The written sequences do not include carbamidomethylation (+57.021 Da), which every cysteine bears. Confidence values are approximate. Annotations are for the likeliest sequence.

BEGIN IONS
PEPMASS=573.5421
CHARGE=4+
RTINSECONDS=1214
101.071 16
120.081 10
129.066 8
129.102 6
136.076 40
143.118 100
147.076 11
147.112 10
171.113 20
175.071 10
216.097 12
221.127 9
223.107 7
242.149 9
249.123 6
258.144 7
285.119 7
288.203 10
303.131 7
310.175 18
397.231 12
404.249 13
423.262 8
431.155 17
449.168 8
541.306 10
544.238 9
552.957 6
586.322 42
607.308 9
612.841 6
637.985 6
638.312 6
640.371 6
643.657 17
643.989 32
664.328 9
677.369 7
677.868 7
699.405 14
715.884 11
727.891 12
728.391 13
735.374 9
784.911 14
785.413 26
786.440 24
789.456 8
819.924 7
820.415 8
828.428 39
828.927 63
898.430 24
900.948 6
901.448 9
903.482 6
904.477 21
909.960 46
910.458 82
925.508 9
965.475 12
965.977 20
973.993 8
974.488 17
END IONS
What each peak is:
147.112 y(1)
404.249 y(4)
541.306 y(5)
640.371 y(6)
612.841 y(10)(2+)
677.369 y(11)(2+)
727.891 y(12)(2+)
784.911 y(13)(2+)
828.428 y(14)(2+)
909.960 y(15)(2+)
973.993 y(16)(2+)
171.113 b(2)
258.144 b(3)
129.102 y(1)-18
819.924 y(14)-17(2+)
900.948 y(15)-18(2+)
901.448 y(15)-17(2+)
965.475 y(16)-17(2+)
143.118 a(2)
285.119 int SSQ-18
303.131 int SSQ
101.071 imm(Q)
136.076 imm(Y)
677.868 y(11)(2+) M+1
728.391 y(12)(2+) M+1
785.413 y(13)(2+) M+1
828.927 y(14)(2+) M+1
910.458 y(15)(2+) M+1
965.977 y(16)-17(2+) M+1
974.488 y(16)(2+) M+1
Peptide: GISSQYSNTEERLWVHGLSK [near certain, 99%]
Modifications: none | Elemental formula: C100H155N29O33 | Calculated monoisotopic mass: 2290.1342 Da | Precursor mass error: +2.2 ppm | Explained intensity: 60% | Bond coverage: 13 of 19 | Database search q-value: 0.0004 | Protein: Semenogelin-1 (SEMG1, P04279) | Position in protein: 154-173 | Measured neutral mass: 2290.139 Da | Order not shown by the fragments: G1-I2, E11-W14, G17-S19

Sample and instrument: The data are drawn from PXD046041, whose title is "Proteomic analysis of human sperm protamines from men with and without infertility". The biological source of the sample is Homo sapiens. Conditions of this sample: material: sperm; extract: acid-extracted protamines, gel bands of protamine 1 and 2. Enzyme: trypsin. Note that the instrument was Orbitrap Fusion Lumos.